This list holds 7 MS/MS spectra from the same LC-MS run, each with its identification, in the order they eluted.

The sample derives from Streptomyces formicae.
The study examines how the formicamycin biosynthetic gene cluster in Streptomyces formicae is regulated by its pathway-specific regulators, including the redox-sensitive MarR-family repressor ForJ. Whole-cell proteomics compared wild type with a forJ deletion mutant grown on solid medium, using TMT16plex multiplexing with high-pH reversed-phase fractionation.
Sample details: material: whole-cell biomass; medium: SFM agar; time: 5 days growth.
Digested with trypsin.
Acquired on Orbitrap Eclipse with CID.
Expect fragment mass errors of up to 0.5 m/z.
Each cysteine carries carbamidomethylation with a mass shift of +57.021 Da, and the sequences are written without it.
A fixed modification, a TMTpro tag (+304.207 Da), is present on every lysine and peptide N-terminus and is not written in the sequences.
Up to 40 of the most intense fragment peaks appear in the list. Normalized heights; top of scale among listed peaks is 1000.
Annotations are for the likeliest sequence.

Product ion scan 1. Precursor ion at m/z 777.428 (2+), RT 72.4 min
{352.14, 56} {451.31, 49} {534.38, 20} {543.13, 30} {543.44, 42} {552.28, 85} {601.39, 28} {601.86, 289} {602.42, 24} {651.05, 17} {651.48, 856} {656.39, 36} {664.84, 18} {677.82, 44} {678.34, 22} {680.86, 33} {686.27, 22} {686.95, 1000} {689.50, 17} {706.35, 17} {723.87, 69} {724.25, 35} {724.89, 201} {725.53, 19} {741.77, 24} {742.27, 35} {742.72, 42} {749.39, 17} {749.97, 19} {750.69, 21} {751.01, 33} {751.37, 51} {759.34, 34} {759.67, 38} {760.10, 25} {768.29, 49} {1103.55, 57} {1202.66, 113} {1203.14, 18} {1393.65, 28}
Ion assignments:
352.14 → y(3)
451.31 → y(4)
751.37 → y(8)
1103.55 → b(9)
1202.66 → b(10)
768.29 → precursor-H2O++
Candidate: AIAENGGSVVVAY
Posterior probability: 90%
Alternatives: none in contention
Species: Streptomyces formicae
Measured neutral mass: 1552.841 Da

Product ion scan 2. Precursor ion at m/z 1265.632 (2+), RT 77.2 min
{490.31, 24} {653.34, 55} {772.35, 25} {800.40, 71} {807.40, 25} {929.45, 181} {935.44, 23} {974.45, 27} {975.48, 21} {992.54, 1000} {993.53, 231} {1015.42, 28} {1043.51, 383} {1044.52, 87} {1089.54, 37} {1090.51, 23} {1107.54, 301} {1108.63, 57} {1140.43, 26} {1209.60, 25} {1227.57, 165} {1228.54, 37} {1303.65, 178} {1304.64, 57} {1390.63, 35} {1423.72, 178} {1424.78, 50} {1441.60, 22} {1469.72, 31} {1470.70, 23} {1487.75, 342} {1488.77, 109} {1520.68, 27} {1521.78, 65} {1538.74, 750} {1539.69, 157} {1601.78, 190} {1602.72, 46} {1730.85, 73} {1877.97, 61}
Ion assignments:
807.40 → y(7)
935.44 → y(8)
992.54 → y(9)
1107.54 → y(10)
1303.65 → y(12)
1390.63 → y(13)
1487.75 → y(14)
1601.78 → y(15)
1730.85 → y(16)
1877.97 → y(17)
490.31 → b(2)
653.34 → b(3)
800.40 → b(4)
929.45 → b(5)
1043.51 → b(6)
1140.43 → b(7)
1227.57 → b(8)
1423.72 → b(10)
1538.74 → b(11)
974.45 → y(9)-H2O
1089.54 → y(10)-H2O
1469.72 → y(14)-H2O
1209.60 → b(8)-H2O
1520.68 → b(11)-H2O
1521.78 → b(11)-NH3
772.35 → a(4)
1015.42 → a(6)
993.53 → y(9) M+1
1044.52 → b(6) M+1
1108.63 → y(10) M+1
1228.54 → b(8) M+1
1304.64 → y(12) M+1
1424.78 → b(10) M+1
1488.77 → y(14) M+1
1539.69 → b(11) M+1
1602.72 → y(15) M+1
Candidate: GQYFENPSPVN[Deamidated]GQAFTEIAR
Posterior probability: 99%
Alternatives: none in contention
Species: Streptomyces formicae
Measured neutral mass: 2529.249 Da

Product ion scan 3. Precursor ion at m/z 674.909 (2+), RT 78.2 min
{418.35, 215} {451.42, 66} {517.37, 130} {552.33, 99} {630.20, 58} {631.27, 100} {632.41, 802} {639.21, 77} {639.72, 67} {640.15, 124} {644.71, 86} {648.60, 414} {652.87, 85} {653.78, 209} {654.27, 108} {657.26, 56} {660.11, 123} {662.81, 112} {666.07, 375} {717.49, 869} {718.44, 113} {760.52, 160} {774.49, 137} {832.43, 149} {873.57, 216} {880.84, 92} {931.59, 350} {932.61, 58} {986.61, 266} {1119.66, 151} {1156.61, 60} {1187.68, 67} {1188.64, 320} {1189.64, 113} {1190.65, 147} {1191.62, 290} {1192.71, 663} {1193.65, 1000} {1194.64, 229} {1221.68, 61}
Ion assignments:
717.49 → y(6)
832.43 → y(7)
931.59 → y(8)
418.35 → b(1)
517.37 → b(2)
632.41 → b(3)
760.52 → b(4)
873.57 → b(5)
986.61 → b(6)
1156.61 → b(8)-H2O
666.07 → precursor-H2O++
718.44 → y(6) M+1
932.61 → y(8) M+1
Candidate: LVDQIISTR
Posterior probability: 99%
Alternatives: none in contention
Species: Streptomyces formicae
Measured neutral mass: 1347.803 Da

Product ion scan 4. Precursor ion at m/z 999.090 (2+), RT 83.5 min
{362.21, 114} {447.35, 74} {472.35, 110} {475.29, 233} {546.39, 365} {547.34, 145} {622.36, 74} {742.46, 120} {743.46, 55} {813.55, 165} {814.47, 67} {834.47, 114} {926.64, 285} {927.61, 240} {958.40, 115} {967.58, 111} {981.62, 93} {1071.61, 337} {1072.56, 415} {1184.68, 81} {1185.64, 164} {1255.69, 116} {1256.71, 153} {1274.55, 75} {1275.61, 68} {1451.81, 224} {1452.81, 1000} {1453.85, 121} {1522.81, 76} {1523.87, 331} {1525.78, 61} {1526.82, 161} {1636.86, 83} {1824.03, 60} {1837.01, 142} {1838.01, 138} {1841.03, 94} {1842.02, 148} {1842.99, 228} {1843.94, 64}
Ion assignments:
472.35 → y(4)
1071.61 → y(10)
1184.68 → y(11)
1255.69 → y(12)
1451.81 → y(14)
1522.81 → y(15)
362.21 → b(1)
475.29 → b(2)
546.39 → b(3)
742.46 → b(5)
813.55 → b(6)
926.64 → b(7)
1525.78 → b(13)
447.35 → a(2)
547.34 → b(3) M+1
743.46 → b(5) M+1
814.47 → b(6) M+1
Candidate: GIAPVALPTQGTDALIR
Posterior probability: 90%
Alternatives: none in contention
Species: Streptomyces formicae
Measured neutral mass: 1996.165 Da

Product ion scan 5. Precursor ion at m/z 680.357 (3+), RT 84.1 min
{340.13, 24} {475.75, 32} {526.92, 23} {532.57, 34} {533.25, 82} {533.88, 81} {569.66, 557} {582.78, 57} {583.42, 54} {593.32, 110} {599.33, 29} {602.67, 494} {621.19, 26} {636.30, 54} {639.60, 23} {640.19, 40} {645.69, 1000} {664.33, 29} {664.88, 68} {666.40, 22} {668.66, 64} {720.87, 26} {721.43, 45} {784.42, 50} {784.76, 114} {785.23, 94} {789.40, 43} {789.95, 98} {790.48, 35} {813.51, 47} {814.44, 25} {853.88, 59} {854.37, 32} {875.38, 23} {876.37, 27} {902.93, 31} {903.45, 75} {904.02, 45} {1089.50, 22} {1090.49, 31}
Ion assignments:
599.33 → y(5)
875.38 → y(7)
1089.50 → y(9)
666.40 → b(3)
813.51 → b(4)
475.75 → b(5)++
533.25 → b(6)++
582.78 → b(7)++
664.33 → b(8)++
720.87 → b(9)++
789.40 → b(10)++
569.66 → b(11)+++
902.93 → b(12)++
602.67 → b(12)+++
645.69 → b(13)+++
814.44 → b(4) M+1
Candidate: LFTFHDVYIHQVES
Posterior probability: 90%
Alternatives: none in contention
Species: Streptomyces formicae
Measured neutral mass: 2038.049 Da

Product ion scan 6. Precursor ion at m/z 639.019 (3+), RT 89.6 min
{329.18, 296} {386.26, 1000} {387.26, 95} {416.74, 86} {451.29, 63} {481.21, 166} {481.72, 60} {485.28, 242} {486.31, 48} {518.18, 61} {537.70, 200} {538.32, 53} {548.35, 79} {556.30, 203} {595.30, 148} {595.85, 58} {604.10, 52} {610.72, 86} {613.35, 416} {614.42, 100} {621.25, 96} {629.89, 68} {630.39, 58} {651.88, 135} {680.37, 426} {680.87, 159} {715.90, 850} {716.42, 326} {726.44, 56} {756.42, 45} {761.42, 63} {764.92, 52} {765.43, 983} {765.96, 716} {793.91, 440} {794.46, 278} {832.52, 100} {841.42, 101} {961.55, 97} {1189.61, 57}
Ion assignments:
329.18 → y(3)
386.26 → y(4)
485.28 → y(5)
556.30 → y(6)
613.35 → y(7)
726.44 → y(8)
841.42 → y(9)
761.42 → b(4)
832.52 → b(5)
416.74 → b(5)++
961.55 → b(6)
1189.61 → b(8)
651.88 → b(9)++
680.37 → b(10)++
715.90 → b(11)++
765.43 → b(12)++
793.91 → b(13)++
538.32 → y(6)-H2O
630.39 → b(3)-H2O
756.42 → b(12)-H2O++
595.30 → b(8)++ or y(7)-H2O
387.26 → y(4) M+1
486.31 → y(5) M+1
614.42 → y(7) M+1
Candidate: DIDLAELDLGAVGPGR
Posterior probability: 99%
Alternatives: none in contention
Species: Streptomyces formicae
Measured neutral mass: 1914.035 Da

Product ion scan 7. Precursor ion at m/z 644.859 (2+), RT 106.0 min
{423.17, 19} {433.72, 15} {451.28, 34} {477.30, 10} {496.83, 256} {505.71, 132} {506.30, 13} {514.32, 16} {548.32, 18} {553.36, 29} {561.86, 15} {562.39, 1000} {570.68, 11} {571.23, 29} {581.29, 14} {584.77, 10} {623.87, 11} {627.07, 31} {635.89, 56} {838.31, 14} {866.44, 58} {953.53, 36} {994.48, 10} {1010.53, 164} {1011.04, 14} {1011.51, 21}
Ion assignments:
866.44 → b(5)
953.53 → b(6)
1010.53 → b(7)
553.36 → a(2)
635.89 → precursor-H2O++
Candidate: YLDGLSGLF
Posterior probability: 90%
Alternatives: none in contention
Species: Streptomyces formicae
Measured neutral mass: 1287.703 Da